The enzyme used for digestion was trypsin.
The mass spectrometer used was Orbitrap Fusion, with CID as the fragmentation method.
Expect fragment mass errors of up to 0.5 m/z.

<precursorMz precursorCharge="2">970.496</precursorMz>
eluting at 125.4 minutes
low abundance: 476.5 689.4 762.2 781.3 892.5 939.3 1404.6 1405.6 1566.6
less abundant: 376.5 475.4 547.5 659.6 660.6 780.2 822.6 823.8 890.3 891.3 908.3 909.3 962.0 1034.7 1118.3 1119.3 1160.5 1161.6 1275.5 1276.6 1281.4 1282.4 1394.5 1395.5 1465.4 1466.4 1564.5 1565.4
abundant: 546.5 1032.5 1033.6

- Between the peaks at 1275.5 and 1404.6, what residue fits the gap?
  The peaks are 129.1 apart, matching glutamate (E) with residue mass 129.0.

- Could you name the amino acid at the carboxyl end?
  Residue: lysine (K).

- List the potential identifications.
  YGGEEEDQPIYLAVK(+229.16)
Probability correct: 0.99

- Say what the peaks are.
  376.5 y_1 | 475.4 y_2 | 476.5 y_2 M+1 | 546.5 y_3 | 547.5 y_3 M+1 | 659.6 y_4 | 660.6 y_4 M+1 | 762.2 b_7-H2O | 780.2 b_7 | 781.3 b_7 M+1 | 822.6 y_5 | 890.3 b_8-H2O | 891.3 b_8-NH3 | 892.5 b_8-NH3 M+1 | 908.3 b_8 | 909.3 b_8 M+1 | 1032.5 y_7 | 1033.6 y_7 M+1 | 1118.3 b_10 | 1160.5 y_8 | 1275.5 y_9 | 1281.4 b_11 | 1282.4 b_11 M+1 | 1394.5 b_12 | 1395.5 b_12 M+1 | 1404.6 y_10 | 1405.6 y_10 M+1 | 1465.4 b_13 | 1466.4 b_13 M+1 | 1564.5 b_14 | 1565.4 b_14 M+1

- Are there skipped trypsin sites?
  Missed sites: 0.

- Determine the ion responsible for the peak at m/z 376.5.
  m/z 376.5 is y_1: the last residue (K), charge 1+.

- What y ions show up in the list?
  y1, y2, y3, y4, y5, y7, y8, y9 and y10.